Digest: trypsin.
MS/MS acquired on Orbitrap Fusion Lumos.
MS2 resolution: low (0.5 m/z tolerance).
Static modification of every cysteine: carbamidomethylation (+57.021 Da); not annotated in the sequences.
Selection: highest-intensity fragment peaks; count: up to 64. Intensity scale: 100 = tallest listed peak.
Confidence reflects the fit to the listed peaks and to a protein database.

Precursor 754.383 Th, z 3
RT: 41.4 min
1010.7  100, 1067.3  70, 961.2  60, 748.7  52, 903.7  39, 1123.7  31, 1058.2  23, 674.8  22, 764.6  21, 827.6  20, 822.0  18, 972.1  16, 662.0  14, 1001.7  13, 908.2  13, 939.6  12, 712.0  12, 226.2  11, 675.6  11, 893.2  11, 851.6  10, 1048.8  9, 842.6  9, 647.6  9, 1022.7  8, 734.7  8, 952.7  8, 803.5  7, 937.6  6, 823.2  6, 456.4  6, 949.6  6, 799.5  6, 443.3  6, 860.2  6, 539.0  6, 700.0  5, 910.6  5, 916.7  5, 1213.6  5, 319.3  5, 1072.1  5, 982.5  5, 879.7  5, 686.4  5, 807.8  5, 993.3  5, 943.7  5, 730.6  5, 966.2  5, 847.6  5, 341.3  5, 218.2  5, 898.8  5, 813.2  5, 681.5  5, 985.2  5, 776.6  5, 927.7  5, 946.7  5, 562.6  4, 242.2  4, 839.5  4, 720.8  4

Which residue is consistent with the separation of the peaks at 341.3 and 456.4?
The observed gap, 115.1, agrees with the residue mass of aspartate (D), 115.0.

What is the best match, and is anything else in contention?
1. KLVDYDSARHHYESLQTAK, 99%

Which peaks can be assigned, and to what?
1010.7 is y17(2+) | 1067.3 is y18(2+) | 961.2 is y16(2+) | 748.7 is parent-18(3+) | 903.7 is y15(2+) | 1058.2 is b18(2+) or y18-18(2+) | 764.6 is y13(2+) | 822.0 is y14(2+) | 972.1 is b16(2+) | 662.0 is b11(2+) | 1001.7 is y17-18(2+) | 908.2 is b15(2+) | 939.6 is y8 | 712.0 is y18(3+) or y12-18(2+) | 851.6 is b14(2+) | 1048.8 is b9 | 842.6 is b14-18(2+) | 647.6 is y6 | 1022.7 is b17(2+) | 734.7 is b6 or b12-18(2+) | 456.4 is b4 | 539.0 is y9(2+) | 319.3 is y3 | 341.3 is b3 | 218.2 is y2 | 776.6 is y7